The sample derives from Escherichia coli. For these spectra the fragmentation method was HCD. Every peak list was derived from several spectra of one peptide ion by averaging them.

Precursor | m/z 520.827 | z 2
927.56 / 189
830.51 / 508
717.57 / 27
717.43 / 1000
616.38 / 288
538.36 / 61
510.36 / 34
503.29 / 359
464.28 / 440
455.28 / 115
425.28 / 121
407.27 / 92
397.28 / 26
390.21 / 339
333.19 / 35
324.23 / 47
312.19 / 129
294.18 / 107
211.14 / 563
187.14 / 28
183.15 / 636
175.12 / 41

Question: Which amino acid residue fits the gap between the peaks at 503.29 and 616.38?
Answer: The difference is 113.09, which corresponds to leucine or isoleucine (L/I), residue mass 113.08.

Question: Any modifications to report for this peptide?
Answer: No, there is none to report.

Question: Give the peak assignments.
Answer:
y1 +R: 175.12
y3 +GT: 333.19
y4 +G: 390.21
y5 +L: 503.29
y6 +L: 616.38
y7 +T: 717.43
y8 +I: 830.51
y9 +P: 927.56
y9++: 464.28
b2 +LP: 211.14
b3 +I: 324.23
b4 +T: 425.28
b5 +L: 538.36
y9-H2O++: 455.28
b4-H2O: 407.27
a2: 183.15
a4: 397.28
a5: 510.36
internal-PIT-H2O: 294.18
internal-PIT: 312.19

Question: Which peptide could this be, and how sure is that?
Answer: LPITLLGGTR, very strong, 99%

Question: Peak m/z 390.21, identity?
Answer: The identity of the m/z 390.21 peak is y4: the last 4 residues (GGTR), charge 1+.

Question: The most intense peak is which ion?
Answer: It is y7 at m/z 717.43: the last 7 residues (TLLGGTR), charge 1+.

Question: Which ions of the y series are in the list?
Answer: y1, y3, y4, y5, y6, y7, y8 and y9.

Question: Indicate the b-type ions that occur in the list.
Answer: b2, b3, b4 and b5.